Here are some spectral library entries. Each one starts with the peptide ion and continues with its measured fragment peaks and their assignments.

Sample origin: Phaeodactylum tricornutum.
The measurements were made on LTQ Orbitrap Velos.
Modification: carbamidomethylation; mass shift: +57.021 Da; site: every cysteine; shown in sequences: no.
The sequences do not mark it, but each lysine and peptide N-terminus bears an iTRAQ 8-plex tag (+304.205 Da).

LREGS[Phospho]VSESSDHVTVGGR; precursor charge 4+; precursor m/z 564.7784
110.0709 625 imm(H)
175.1186 57 y1
289.1601 80 y3
363.2043 120 y7++
388.2287 128 y4
415.2427 109 b5-H3PO4++
464.7776 79 b6-H3PO4++
489.2755 771 y5
507.7502 80 y10++
514.9278 133
515.2522 81
515.3145 49
515.5967 42
518.2534 44
524.2604 169
535.7789 221
536.0298 151
540.0249 77
540.2814 963 precursor-H3PO4++++
540.5319 999 precursor-H3PO4++++ iso1
544.7850 160
545.0370 125
547.5858 106
548.2793 54 b7-H2O++
556.9199 219 b12+++
557.2460 69 b12+++ iso1
560.2724 137 precursor-H2O++++
560.5224 154 precursor-NH3++++
572.8141 52 b8-H3PO4++
588.3438 337 y6
590.9619 45
615.7844 46 y12++
617.6165 40
621.8060 74 b8++
665.3181 55 b9++
708.3502 69
717.3580 571 b11-H3PO4++
726.3506 47
757.3363 78 b11-H2O++
766.3452 271 b11++
Probability: 98%

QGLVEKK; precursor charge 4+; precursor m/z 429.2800
141.0936 30
145.1007 27
149.0450 196
153.1059 81
153.1107 132
157.0973 127
158.0812 120
159.1039 72
160.0878 53
161.1106 128
162.0947 50
163.0980 96
163.1111 37
167.0556 36
201.1832 81
203.1839 39
208.9533 233
219.1941 94
221.1945 36
225.0429 29
305.2153 37 intact tag
318.9224 89
341.0179 890
359.0287 999
432.7375 57
433.2685 63 b1
442.3106 154 y2++
451.3156 170 y1
490.2904 263 b2
497.8280 68 y3-H2O++
506.8310 267 y3++
555.8647 35
556.3664 266 y4++
562.3471 32
575.3798 35 a3
579.4112 30
603.3751 165 b3
641.4191 80 y6++
702.4427 34 b4
807.5214 45
Probability: 99%

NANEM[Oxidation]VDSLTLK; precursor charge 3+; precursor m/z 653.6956
110.0711 62
136.0757 94
143.0995 70
145.1003 73
145.1094 101
187.1442 137 int LT-CO
201.1832 313
203.0667 66 int DS
203.1835 178
215.1387 67 int LT
219.1939 363
221.1941 174
223.2011 66
277.0854 96 int EM[Oxidation]
305.2041 85
362.1380 72 int M[Oxidation]VD
367.1900 189
419.2521 227 b1
432.1956 124
440.7086 302
444.2472 66
451.3152 999 y1
490.2898 176 b2
515.7576 141
550.2707 64
559.2743 80
564.3998 459 y2
591.2728 97
604.3320 253 b3
665.4474 709 y3
733.3755 512 b4
778.5329 111 y4
816.4123 107 b5-CH4SO
865.5651 173 y5
880.4108 490 b5
979.4794 126 b6
980.5905 183 y6
1094.5048 134 b7
1163.5254 199 b8-H2O
1181.5383 151 b8
Probability: 99%